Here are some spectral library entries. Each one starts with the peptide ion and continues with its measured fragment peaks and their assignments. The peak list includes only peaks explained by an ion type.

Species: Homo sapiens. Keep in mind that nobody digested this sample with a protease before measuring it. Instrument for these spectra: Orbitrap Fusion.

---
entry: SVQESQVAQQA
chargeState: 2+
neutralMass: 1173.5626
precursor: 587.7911
moz: [84.0438, 90.0548, 101.0705, 159.1129, 187.1074, 200.1030, 201.0866, 218.1137, 315.1658, 328.1611, 417.2096, 427.2291, 444.2090, 516.2795, 641.2892, 659.3002, 731.3691, 758.3690, 829.4074, 957.4631]
RelativeIntensity: [17, 6, 23, 21, 10, 26, 25, 23, 19, 11, 39, 11, 20, 15, 22, 34, 13, 100, 26, 25]
ion: ["immonium E-H2O", "y1+", "immonium Q", "a2+", "b2+", "y2-H2O+", "y2-NH3+", "y2+", "b3+", "y3-H2O+", "y4+", "int QVAQ", "b4+", "y5+", "b6-H2O+", "b6+", "y7+", "b7+", "b8+", "b9+"]
Match probability: 99%

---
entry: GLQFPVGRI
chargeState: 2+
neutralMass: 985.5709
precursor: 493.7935
moz: [84.0444, 86.0963, 101.0711, 120.0807, 143.1181, 169.1339, 171.1132, 197.1287, 245.1292, 248.1400, 276.1351, 299.1722, 345.2252, 401.2191, 410.2523, 418.2459, 444.2939, 446.2407, 524.3212, 541.3473, 642.3626, 671.3898, 688.4146, 799.4478, 816.4725, 855.4860, 986.5791]
RelativeIntensity: [9, 11, 24, 3, 21, 5, 11, 2, 1, 4, 2, 25, 5, 2, 2, 3, 5, 14, 3, 100, 1, 2, 62, 6, 35, 1, 34]
ion: ["immonium Q-NH3", "immonium L/I", "immonium Q", "immonium F", "a2+", "int PV-CO", "b2+", "int PV", "int FP", "int QF-CO", "int QF", "b3+", "y3+", "int FPVG", "int PVGR", "a4+", "y4+", "b4+", "y5-NH3+", "y5+", "b6+", "y6-NH3+", "y6+", "y7-NH3+", "y7+", "b8+", "precursor+"]
Match probability: 99%

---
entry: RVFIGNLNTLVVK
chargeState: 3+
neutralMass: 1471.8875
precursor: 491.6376
moz: [120.0806, 130.0863, 147.1127, 172.0718, 173.1283, 187.1440, 215.1393, 228.1353, 246.1813, 256.1774, 314.2078, 329.1824, 345.2505, 375.2508, 403.2455, 450.7816, 458.3346, 485.9641, 488.3348, 508.2894, 516.3302, 556.3213, 559.3820, 573.3519, 605.8529, 614.3641, 655.4143, 656.3989, 659.3994, 670.3698, 673.4252, 687.3947, 769.4819, 772.4847, 786.5092, 800.4797, 940.5483, 957.5739, 998.5396]
RelativeIntensity: [6, 5, 10, 3, 39, 3, 5, 3, 11, 4, 5, 5, 7, 10, 37, 3, 8, 11, 10, 10, 25, 4, 24, 33, 3, 4, 7, 8, 13, 5, 55, 100, 3, 5, 18, 20, 4, 4, 4]
ion: ["b2-NH3++", "y1-NH3+", "y1+", "int GN", "y3++", "int TL-CO", "int TL", "int NL", "y2+", "b2+", "int TLV", "int LNT", "y3+", "a3+", "b3+", "y8++", "y4+", "precursor-NH3+++", "a4+", "b9++", "b4+", "b5-NH3+", "y5+", "b5+", "b11-NH3++", "b11++", "y6-H2O+", "y6-NH3+", "a6+", "b6-NH3+", "y6+", "b6+", "y7-NH3+", "a7+", "y7+", "b7+", "y9-NH3+", "y9+", "b9-NH3+"]
Match probability: 99%

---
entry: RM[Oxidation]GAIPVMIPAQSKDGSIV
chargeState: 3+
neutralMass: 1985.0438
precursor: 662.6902
moz: [118.0860, 141.1021, 169.0969, 231.1700, 297.1560, 328.1696, 371.2083, 384.1873, 481.2881, 492.7573, 512.2843, 517.2921, 545.2870, 627.3093, 642.3400, 657.0184, 677.4095, 705.3771, 713.4144, 741.4064, 808.4489, 816.4132, 833.4332, 844.4574, 872.4485, 904.4753, 921.5320, 957.5367, 983.5117, 985.5328, 1001.5266, 1082.5835, 1114.6160, 1737.8783, 1755.8876, 1868.9706]
RelativeIntensity: [1, 2, 2, 1, 4, 1, 1, 2, 2, 1, 1, 1, 10, 2, 3, 2, 7, 5, 2, 21, 9, 1, 3, 2, 45, 5, 4, 4, 3, 59, 100, 2, 7, 8, 18, 7]
ion: ["y1+", "int PA-CO", "int PA", "y2+", "int PAQ", "int PVM", "b7++", "int PAQS", "b5-CH4SO+", "y10-NH3++", "int PAQSK", "a5+", "b5+", "int PAQSKD", "b6+", "precursor-NH3+++", "b7-CH4SO+", "y7+", "a7+", "b7+", "b8-CH4SO+", "y8-NH3+", "y8+", "a8+", "b8+", "y9+", "b9-CH4SO+", "a9+", "y10-H2O+", "b9+", "y10+", "b10+", "y11+", "b17-H2O+", "b17+", "b18+"]
Match probability: 99%

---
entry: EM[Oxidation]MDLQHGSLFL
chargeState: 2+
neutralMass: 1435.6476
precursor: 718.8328
moz: [110.0708, 120.0804, 132.1018, 213.0871, 259.0743, 277.0851, 279.1698, 282.1200, 410.1795, 505.1420, 673.3699, 700.2936, 801.4225, 1027.3971, 1029.5344, 1045.4006, 1094.4871, 1140.4758, 1158.4930, 1160.5758, 1287.5562, 1305.5570, 1436.6526]
RelativeIntensity: [3, 17, 2, 2, 5, 2, 8, 2, 1, 3, 3, 3, 1, 8, 2, 2, 2, 17, 7, 1, 7, 12, 100]
ion: ["immonium H", "immonium F", "y1+", "b2-CH4SO+", "b2-H2O+", "b2+", "y2+", "int HGS", "int QHGS", "b4-H2O+", "y6+", "b6-CH4SO+", "y7+", "b9-H2O+", "y9+", "b9+", "b10-CH4SO+", "b10-H2O+", "b10+", "y10+", "b11-H2O+", "b11+", "precursor+"]
Match probability: 99%

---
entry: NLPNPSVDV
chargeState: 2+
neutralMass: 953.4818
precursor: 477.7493
moz: [86.0965, 87.0551, 88.0392, 118.0864, 157.0972, 167.0818, 169.0973, 184.1082, 185.0924, 187.1079, 200.1395, 212.1030, 215.1030, 228.1348, 233.1137, 266.1503, 284.1610, 302.1351, 325.1875, 332.1818, 396.1880, 398.2043, 399.1880, 439.2305, 495.2563, 516.2665, 536.2836, 605.3055, 606.2919, 610.2839, 623.3149, 694.3881, 704.3734, 705.3590, 709.3514, 722.3829, 727.3618, 820.3870, 837.4095]
RelativeIntensity: [38, 5, 11, 53, 6, 15, 4, 10, 10, 33, 69, 78, 25, 31, 100, 10, 6, 4, 8, 10, 13, 4, 42, 17, 5, 45, 4, 10, 3, 42, 16, 5, 21, 22, 8, 75, 59, 4, 70]
ion: ["immonium L/I", "a1+", "immonium D", "y1+", "int PS-CO", "int PS-H2O", "int SV-H2O", "int PN-CO", "int PS", "int SV", "a2+", "int PN", "y2-H2O+", "b2+", "y2+", "int PSV-H2O", "int PSV", "int SVD", "b3+", "y3+", "int PNPS", "int NPSV", "int PSVD", "b4+", "int PNPSV", "y5+", "b5+", "b6-H2O+", "b6-NH3+", "int PNPSVD", "b6+", "a7+", "b7-H2O+", "b7-NH3+", "y7-H2O+", "b7+", "y7+", "b8-NH3+", "b8+"]
Match probability: 99%